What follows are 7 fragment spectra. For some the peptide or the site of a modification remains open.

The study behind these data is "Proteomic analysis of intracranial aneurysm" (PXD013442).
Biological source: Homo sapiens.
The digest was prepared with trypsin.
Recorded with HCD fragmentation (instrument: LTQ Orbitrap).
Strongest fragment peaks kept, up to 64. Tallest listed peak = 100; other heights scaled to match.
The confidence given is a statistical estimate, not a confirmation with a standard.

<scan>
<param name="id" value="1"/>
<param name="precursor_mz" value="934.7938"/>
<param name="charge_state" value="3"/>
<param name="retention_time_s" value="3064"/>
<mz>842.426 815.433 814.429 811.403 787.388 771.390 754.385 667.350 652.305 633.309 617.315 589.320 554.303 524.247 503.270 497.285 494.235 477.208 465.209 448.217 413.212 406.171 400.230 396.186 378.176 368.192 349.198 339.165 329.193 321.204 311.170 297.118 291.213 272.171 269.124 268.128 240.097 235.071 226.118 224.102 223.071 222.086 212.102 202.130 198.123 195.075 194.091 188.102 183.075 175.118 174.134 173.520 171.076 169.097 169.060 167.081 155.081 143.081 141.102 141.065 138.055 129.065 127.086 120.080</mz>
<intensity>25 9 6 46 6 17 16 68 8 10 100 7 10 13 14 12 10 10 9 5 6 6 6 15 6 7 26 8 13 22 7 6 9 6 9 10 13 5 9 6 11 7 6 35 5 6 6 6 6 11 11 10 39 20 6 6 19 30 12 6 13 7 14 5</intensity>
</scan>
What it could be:
1. [+144.1021]-GFPGNPGAP[+15.9949]GSP[+15.9949]GPAGQQGAIGSP[+15.9949]GPAGPR (prob. 0.55)
2. something else (prob. 0.45)
Annotation:
imm. F 120.080
int(PG-CO) 127.086
int(GA) 129.065
int(PA-CO) 141.102
int(P[+15.9949]G-CO) 143.081
int(PG) 155.081
int(PA) 169.097
int(P[+15.9949]G) 171.076
a1 174.134
y1 175.118
b1 202.130
int(NP) 212.102
int(PGA) 226.118
int(P[+15.9949]GP) 268.128
int(PGN) 269.124
y2 272.171
a2 321.204
y3 329.193
int(PGAP[+15.9949]) 339.165
b2 349.198
int(PGAP[+15.9949]G) 396.186
y4 400.230
int(PGNPGA) 494.235
y5 497.285
b4 503.270
int(P[+15.9949]GPAGQ) 524.247
y6 554.303
a5 589.320
b5 617.315
y7 667.350
y8 754.385
b7 771.390
y18-NH3++ 787.388
y9 811.403
a8 814.429
b8 842.426

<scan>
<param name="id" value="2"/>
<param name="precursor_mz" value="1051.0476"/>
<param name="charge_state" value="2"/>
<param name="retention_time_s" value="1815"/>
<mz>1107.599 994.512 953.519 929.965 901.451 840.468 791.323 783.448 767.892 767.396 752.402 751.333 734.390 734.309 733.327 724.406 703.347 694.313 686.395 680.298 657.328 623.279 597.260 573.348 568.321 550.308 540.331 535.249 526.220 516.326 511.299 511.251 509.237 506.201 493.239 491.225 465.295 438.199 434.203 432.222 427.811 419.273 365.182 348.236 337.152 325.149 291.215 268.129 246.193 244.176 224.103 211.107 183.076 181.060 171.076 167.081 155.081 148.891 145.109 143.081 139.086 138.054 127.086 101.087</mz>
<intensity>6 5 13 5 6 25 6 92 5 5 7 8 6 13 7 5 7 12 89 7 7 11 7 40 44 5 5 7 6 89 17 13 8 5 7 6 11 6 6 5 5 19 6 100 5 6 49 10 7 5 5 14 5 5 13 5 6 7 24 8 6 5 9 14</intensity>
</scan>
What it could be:
1. [+144.1021]-VGPP[+15.9949]GPSGNAGPP[+15.9949]GPP[+15.9949]GPAGK[+144.1021] (prob. 0.70)
2. something else (prob. 0.30)
Annotation:
int(GP-CO) 127.086
int(P[+15.9949]G-CO) 143.081
tag ion 145.109
int(GP) 155.081
int(P[+15.9949]G) 171.076
int(PP[+15.9949]) 211.107
b1 244.176
int(GPP[+15.9949]) 268.129
y1 291.215
int(GPP[+15.9949]G) 325.149
y2 348.236
int(PP[+15.9949]GP) 365.182
y3 419.273
int(P[+15.9949]GPP[+15.9949]G) 438.199
int(PP[+15.9949]GPAG) 493.239
int(PP[+15.9949]GPSG) 509.237
b4 511.299
y4 516.326
int(PP[+15.9949]GPP[+15.9949]G) 535.249
b5-H2O 550.308
b5 568.321
y5 573.348
y6 686.395
a7 724.406
b7-H2O 734.390
b7 752.402
y16++ 767.396
y16++ 13C 767.892
y7 783.448
y8 840.468
y9 953.519
b10 994.512
y11 1107.599

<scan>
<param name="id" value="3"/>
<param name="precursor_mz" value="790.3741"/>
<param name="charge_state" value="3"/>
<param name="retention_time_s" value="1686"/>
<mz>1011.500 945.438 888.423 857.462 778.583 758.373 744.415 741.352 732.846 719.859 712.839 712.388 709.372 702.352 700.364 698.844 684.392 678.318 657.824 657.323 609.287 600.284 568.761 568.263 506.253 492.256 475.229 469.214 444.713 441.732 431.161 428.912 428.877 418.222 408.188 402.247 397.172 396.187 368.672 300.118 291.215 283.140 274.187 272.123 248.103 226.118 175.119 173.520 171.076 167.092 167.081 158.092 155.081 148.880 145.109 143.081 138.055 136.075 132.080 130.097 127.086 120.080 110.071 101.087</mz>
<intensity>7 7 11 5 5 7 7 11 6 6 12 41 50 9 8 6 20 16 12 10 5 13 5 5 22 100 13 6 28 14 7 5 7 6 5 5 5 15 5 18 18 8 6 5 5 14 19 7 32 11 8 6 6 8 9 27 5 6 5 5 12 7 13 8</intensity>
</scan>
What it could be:
1. [+144.1021]-RGP[+15.9949]P[+15.9949]GAP[+15.9949]GEMGPQGPP[+15.9949]GEP[+15.9949]GFR (prob. 0.35)
2. something else (prob. 0.65)
Annotation:
imm. F 120.080
int(GP-CO) 127.086
int(GP[+15.9949]-CO) 143.081
tag ion 145.109
int(GP) 155.081
y1-NH3 158.092
int(GP[+15.9949]) 171.076
y1 175.119
int(PQ) 226.118
int(GPQ) 283.140
int(P[+15.9949]GE) 300.118
y7++ 396.187
int(PP[+15.9949]GE) 397.172
int(P[+15.9949]GEM) 431.161
b8++ 441.732
y8++ 444.713
y4-NH3 475.229
y4 492.256
b9++ 506.253
b11++ 600.284
y6 678.318
a6 684.392
b6 712.388
b13++ 712.839
b14-NH3++ 732.846
b14++ 741.352
y8 888.423
y9 945.438
b9 1011.500

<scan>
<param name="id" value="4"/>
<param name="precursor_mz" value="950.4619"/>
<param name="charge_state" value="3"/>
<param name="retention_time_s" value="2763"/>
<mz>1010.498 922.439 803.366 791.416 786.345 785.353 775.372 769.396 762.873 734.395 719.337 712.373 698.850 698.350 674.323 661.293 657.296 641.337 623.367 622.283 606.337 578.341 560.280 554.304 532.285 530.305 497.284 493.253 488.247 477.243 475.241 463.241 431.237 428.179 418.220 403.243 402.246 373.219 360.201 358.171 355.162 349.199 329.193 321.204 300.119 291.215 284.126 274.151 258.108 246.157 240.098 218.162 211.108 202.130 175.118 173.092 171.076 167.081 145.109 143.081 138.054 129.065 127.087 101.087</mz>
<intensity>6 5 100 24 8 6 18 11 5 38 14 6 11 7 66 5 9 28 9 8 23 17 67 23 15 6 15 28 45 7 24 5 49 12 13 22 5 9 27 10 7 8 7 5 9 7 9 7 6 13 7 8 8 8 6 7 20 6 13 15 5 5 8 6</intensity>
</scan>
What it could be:
1. [+144.1021]-GFSGLQGPP[+15.9949]GPP[+15.9949]GSP[+15.9949]GEQGPSGASGPAGPR (prob. 0.30)
2. something else (prob. 0.70)
Annotation:
tag ion 145.109
y1 175.118
b1 202.130
int(P[+15.9949]GS-H2O) 240.098
int(P[+15.9949]GS) 258.108
int(P[+15.9949]GE) 300.119
a2 321.204
y3 329.193
b2 349.199
int(PP[+15.9949]GS) 355.162
b3-H2O 418.220
int(P[+15.9949]GEQ) 428.179
b4-H2O 475.241
y11++ 477.243
b4 493.253
y5 497.284
y6 554.304
a5 578.341
b5 606.337
y7 641.337
y8 712.373
y16++ 719.337
b6 734.395
y9 769.396
b7 791.416
y12 1010.498

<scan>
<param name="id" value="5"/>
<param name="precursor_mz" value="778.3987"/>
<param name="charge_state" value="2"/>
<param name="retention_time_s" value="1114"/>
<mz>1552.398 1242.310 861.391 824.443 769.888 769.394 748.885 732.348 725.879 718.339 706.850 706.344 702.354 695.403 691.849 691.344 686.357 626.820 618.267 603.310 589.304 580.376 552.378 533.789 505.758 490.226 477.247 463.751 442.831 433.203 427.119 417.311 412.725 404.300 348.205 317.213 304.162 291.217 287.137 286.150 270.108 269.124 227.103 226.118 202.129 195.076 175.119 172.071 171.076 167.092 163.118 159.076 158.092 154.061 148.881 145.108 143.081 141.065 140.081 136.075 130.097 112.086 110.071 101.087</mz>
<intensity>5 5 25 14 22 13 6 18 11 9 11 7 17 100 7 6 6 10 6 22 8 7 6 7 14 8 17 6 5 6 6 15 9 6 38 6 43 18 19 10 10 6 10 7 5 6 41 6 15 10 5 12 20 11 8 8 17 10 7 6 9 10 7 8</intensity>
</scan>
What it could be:
1. [+144.1021]-K[+144.1021]YDEELE[+57.0215]ER (prob. 0.75)
2. something else (prob. 0.25)
Annotation:
imm. R-NH3 112.086
imm. Y 136.075
y1-NH3 158.092
y1 175.119
y2-H2O 286.150
y2-NH3 287.137
y2 304.162
b4++ 412.725
b1 417.311
b5++ 477.247
y3 490.226
b6++ 533.789
a2 552.378
b2 580.376
y4 603.310
b7++ 626.820
b8++ 691.344
b8++ 13C 691.849
b3 695.403
y5 732.348
precursor-H2O++ 769.394
precursor-NH3++ 769.888
b4 824.443
y6 861.391

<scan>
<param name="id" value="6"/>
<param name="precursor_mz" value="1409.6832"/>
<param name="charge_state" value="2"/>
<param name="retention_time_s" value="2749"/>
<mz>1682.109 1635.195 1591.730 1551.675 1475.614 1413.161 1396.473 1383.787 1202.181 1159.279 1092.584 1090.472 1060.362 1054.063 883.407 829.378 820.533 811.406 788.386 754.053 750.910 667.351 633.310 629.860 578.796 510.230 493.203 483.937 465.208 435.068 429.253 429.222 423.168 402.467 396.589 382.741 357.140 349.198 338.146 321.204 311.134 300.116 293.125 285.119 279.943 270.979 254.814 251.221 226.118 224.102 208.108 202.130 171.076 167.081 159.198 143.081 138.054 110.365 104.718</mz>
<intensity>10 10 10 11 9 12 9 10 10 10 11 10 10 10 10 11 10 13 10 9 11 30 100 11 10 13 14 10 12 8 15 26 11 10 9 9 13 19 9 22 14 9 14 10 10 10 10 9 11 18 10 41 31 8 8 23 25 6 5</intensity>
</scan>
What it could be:
1. [+144.1021]-GFP[+15.9949]GNP[+15.9949]GAP[+15.9949]GSPGPAGQQGAIGSP[+15.9949]GPAGPR (prob. 0.10)
2. [+144.1021]-GFP[+15.9949]GNP[+15.9949]GAPGSP[+15.9949]GPAGQQGAIGSP[+15.9949]GPAGPR (prob. 0.10)
3. [+144.1021]-GFP[+15.9949]GNPGAP[+15.9949]GSP[+15.9949]GPAGQQGAIGSP[+15.9949]GPAGPR (prob. 0.10)
4. something else (prob. 0.70)
The site of the modification is ambiguous.
Annotation under the best match:
b1 202.130
int(GPA) 226.118
int(P[+15.9949]GN) 285.119
a2 321.204
b2 349.198
b5 633.310
y7 667.351
y9 811.406

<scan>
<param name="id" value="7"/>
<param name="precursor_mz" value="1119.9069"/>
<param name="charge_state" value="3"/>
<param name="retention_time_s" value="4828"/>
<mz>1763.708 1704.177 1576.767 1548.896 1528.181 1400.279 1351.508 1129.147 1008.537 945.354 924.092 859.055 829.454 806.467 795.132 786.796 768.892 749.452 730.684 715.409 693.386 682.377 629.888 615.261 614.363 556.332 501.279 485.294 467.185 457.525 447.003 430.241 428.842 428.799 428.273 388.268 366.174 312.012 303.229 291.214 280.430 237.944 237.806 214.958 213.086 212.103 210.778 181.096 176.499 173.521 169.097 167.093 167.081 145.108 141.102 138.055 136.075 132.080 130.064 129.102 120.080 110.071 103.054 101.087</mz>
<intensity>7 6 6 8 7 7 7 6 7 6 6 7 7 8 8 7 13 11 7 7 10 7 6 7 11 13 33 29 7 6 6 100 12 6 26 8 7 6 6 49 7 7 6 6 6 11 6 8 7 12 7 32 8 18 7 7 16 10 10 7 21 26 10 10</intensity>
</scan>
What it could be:
1. [+144.1021]-VADALTNAVAHVDDM[+15.9949]PNALSALSDLHAH[+57.0215]K[+144.1021] (prob. 0.20)
2. [+144.1021]-VADALTNAVAHVDDMP[+15.9949]NALSALSDLHAH[+57.0215]K[+144.1021] (prob. 0.15)
3. something else (prob. 0.65)
The site of the modification is ambiguous.
Annotation under the best match:
imm. H 110.071
tag ion 145.108
int(PN) 212.103
y1 291.214
int(DLH) 366.174
b3 430.241
int(HVDD) 467.185
y2 485.294
b4 501.279
y3 556.332
b5 614.363
y4 693.386
b6 715.409
b14++ 768.892
y5 806.467
b7 829.454
y7 1008.537